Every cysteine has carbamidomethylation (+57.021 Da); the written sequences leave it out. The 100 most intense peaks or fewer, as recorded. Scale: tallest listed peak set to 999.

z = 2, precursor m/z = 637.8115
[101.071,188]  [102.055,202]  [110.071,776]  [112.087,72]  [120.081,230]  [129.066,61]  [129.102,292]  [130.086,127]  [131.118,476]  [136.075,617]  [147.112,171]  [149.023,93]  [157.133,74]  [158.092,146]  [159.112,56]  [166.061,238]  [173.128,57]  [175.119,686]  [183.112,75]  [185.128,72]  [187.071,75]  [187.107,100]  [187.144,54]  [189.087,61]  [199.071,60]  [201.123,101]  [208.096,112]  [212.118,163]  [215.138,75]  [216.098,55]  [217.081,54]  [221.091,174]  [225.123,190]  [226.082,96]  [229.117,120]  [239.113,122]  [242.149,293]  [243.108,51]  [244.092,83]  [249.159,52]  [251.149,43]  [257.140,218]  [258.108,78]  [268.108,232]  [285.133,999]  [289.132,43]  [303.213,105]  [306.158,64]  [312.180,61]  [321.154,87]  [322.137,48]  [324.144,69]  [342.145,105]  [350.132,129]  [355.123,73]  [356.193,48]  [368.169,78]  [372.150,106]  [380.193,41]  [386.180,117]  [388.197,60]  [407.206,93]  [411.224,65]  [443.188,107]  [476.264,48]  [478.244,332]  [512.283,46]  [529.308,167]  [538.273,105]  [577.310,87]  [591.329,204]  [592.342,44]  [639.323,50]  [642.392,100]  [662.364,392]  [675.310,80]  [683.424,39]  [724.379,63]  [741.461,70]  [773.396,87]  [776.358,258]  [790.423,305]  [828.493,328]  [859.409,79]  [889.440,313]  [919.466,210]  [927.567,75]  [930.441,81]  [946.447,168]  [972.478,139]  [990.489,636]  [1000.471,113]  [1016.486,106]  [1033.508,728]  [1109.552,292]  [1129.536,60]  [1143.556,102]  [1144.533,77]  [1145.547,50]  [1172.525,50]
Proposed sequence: FHTITSSYYR
Est. probability: 0.99
Modified residues: none | Molecular formula: C59H83N15O17 | Matched intensity: 34% | Cleavages seen: 5 of 9 | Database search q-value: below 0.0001 | Measured neutral mass: 1273.608 Da | Residues whose order the peaks leave open: F1-H2, S6-Y9
Fragment matches: 110.071 Imm-H, 112.087 Imm-R-NH3, 120.081 Imm-F, 136.075 Imm-Y, 158.092 y1-NH3, 175.119 y1, 257.140 a2, 285.133 b2, 321.154 y2-NH3, 368.169 b3-H2O, 386.180 b3, 675.310 y5, 776.358 y6, 889.440 y7, 972.478 y8-H2O, 990.489 y8

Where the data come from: The sample was taken from Schistosoma mansoni. enzyme=trypsin.